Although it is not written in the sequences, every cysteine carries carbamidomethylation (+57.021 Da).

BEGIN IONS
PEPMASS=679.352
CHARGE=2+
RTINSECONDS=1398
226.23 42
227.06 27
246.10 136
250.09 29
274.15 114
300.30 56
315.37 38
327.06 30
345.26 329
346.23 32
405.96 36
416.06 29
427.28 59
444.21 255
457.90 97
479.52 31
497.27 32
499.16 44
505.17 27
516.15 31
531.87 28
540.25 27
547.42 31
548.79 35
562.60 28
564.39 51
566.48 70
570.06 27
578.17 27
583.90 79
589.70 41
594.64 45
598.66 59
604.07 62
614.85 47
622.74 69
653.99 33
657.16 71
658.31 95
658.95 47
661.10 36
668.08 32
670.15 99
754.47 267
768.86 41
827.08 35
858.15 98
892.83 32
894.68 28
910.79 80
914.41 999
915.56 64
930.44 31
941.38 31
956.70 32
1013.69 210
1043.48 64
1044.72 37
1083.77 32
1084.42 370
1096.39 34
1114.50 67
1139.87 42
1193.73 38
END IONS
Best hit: CIAVCPTGALAPK (confidence 99%)
Mods: only the fixed ones
Elemental formula: C58H100N16O17S2
Explained intensity: 61%
Bonds covered: 7 of 12
From protein: Formate dehydrogenase subunit alpha (fdhF, A0A1F2PKE7)
Residues: 198-210
Termini: one end was not made by the enzyme
Annotation:
754.47	y8
914.41	y9
457.90	y9++
1013.69	y10
1084.42	y11
274.15	b2
345.26	b3
444.21	b4
930.44	b9
1043.48	b10
1114.50	b11
226.23	y2-H2O
327.06	b3-H2O
246.10	a2
670.15	precursor-H2O++
915.56	y9 M+1

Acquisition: The study's record names Acetobacterium wieringae and Anaerotignum neopropionicum DSM 3847. Conditions of this sample: strain: Acetobacterium wieringae strain JM + Anaerotignum neopropionicum DSM 3847; material: cell pellet; treatment: carbon monoxide with 20 mM acetate; medium: basal medium with 1 mM formate, 0.1 g/L yeast extract, 20 mM acetate, CO/N2/CO2 (50:30:20) headspace; time: day 4; extract: SDS lysate, in-gel trypsin digest; fraction: gel slice 1. Protein digestion was performed with trypsin. Measured on LTQ Orbitrap (CID). Fragments were measured at unit resolution, so match them within 0.5 m/z.